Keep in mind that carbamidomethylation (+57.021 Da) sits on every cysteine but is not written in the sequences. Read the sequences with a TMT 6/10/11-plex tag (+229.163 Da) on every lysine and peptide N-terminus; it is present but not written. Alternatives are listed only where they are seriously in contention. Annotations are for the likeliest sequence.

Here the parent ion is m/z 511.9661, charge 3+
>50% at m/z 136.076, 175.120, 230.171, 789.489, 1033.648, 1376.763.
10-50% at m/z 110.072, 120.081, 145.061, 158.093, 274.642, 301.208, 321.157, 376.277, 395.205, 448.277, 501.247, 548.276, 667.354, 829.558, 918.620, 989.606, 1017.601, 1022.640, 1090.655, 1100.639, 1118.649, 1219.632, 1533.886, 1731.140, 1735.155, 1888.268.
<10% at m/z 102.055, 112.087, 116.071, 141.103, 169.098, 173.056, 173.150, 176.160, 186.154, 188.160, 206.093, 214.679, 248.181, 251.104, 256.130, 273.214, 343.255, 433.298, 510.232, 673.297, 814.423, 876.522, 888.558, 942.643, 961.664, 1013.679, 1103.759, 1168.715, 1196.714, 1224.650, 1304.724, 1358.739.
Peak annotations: 175.12 [y1 +R]; 501.25 [y3 +YY]; 301.21 [b1 +A]; 448.28 [b2 +F]; 918.62 [b4 +LK]; 1033.65 [b5 +D]; 1196.71 [b6 +Y]; 158.09 [y1-NH3]; 321.16 [y2-NH3]; 273.21 [a1]; 1168.72 [a6]; 1533.89 [prec]; 112.09 [imm R-NH3]; 120.08 [imm F]; 136.08 [imm Y]; 230.17 [tag ion]
Potential peptides:
  AFLKDYYR [almost certain]
Measured neutral mass: 1532.876 Da
Residues the ladder does not order: L3-K4

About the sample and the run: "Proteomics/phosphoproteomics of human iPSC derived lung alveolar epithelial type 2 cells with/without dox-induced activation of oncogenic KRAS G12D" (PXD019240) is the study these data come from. The biological material was derived from Homo sapiens. Sample conditions: strain: iPSC line with NKX2-1 GFP and SFTPC tdTomato reporters; material: iPSC-derived alveolar epithelial type 2 cells; genotype: doxycycline-inducible KRAS G12D in AAVS1; extract: whole proteome; tmt mix: doxycycline vs vehicle. The peptides come from proteins digested with trypsin. Run on Q Exactive HF-X. Peaks come from MaxQuant's processed lists, in which most multiply charged fragments are given as 1+.